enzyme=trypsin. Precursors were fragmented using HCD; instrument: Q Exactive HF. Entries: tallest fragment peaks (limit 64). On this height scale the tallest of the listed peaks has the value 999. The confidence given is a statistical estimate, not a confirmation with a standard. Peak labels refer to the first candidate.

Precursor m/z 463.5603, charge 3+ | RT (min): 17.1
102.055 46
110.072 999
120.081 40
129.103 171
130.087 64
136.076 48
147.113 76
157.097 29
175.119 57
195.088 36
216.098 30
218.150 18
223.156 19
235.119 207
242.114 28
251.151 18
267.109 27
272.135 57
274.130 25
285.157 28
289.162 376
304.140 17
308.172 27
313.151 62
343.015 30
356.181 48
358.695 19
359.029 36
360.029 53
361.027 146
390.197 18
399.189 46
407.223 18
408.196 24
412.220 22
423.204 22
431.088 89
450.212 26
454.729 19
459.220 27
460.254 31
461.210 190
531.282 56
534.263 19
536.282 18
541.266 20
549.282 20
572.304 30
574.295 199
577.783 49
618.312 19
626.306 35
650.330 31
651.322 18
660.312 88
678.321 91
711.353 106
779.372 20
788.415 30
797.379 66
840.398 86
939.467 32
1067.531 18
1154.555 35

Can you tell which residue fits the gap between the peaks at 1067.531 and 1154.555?
Between the peaks lies a gap of 87.024, matching serine (S), for which the residue mass is 87.032.

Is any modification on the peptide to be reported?
No modification to report.

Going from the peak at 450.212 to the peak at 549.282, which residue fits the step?
A difference of 99.070 is observed; it matches valine (V), residue mass 99.068.

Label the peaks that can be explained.
y1 +R at 175.119; y2 +N at 289.162; y4 +GD at 461.210; y5 +L at 574.295; y6 +H at 711.353; y6++ at 356.181; y7 +E at 840.398; y8 +V at 939.467; y10 +GA at 1067.531; y10++ at 534.263; y11 +S at 1154.555; y11++ at 577.783; y12++ +P at 626.306; b2 +HP at 235.119; b5 +SGA at 450.212; b6 +V at 549.282; b7 +E at 678.321; b8++ +H at 408.196; y2-NH3 at 272.135; b3-H2O at 304.140; b7-H2O at 660.312; b8-H2O++ at 399.189; a7 at 650.330; internal SGA at 216.098; internal HL-CO at 223.156; internal PSG at 242.114; internal HL at 251.151; internal EH at 267.109; internal HLG at 308.172; internal PSGA at 313.151; internal PSGAV at 412.220; internal PSGAVE at 541.266; imm(E) at 102.055; imm(H) at 110.072

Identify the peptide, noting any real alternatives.
* HPSGAVEHLGDNR [firm]

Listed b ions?
b2, b5, b6, b7 and b8.

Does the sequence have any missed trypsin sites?
None present.

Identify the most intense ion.
m/z 110.072 is labelled imm(H), which refers to the immonium ion of histidine.